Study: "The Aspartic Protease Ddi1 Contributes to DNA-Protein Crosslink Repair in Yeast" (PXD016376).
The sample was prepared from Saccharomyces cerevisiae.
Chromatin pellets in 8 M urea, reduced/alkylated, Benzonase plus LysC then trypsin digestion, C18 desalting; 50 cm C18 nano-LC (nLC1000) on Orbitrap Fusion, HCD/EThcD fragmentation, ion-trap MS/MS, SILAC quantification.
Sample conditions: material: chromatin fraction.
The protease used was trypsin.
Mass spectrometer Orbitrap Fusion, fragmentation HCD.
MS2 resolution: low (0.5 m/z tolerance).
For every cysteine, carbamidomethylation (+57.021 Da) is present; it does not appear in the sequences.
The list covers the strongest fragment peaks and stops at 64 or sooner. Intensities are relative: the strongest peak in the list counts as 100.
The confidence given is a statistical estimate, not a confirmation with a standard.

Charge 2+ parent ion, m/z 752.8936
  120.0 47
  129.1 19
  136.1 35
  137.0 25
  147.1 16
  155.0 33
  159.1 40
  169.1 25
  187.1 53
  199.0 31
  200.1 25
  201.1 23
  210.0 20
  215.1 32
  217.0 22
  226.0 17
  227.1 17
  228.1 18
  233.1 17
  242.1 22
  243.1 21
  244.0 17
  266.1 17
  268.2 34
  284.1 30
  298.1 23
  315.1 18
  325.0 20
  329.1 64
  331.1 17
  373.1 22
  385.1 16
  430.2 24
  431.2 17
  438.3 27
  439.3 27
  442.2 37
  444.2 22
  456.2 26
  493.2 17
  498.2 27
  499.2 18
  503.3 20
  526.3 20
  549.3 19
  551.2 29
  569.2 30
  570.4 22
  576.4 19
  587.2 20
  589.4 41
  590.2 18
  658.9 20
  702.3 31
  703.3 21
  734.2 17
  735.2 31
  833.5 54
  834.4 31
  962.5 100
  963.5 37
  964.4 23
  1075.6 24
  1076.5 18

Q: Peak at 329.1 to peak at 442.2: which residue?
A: The interval measures 113.1 and matches leucine or isoleucine (L/I), residue mass 113.1.

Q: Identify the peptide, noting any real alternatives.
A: VSENLEMLFLSSK(+8) [secure]

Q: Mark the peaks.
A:
imm. F	120.0
y1	155.0
a2	159.1
b2-H2O	169.1
b2	187.1
y2	242.1
b3-H2O	298.1
y3	329.1
b4	430.2
y4	442.2
b5-NH3	526.3
y5	589.4
y6	702.3
y7	833.5
y7 M+1	834.4
y8	962.5
y8 M+1	963.5
y9	1075.6
y9 M+1	1076.5

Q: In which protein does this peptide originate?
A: ATP-dependent RNA helicase DBP10 (DBP10, Q12389), residues 348 to 360.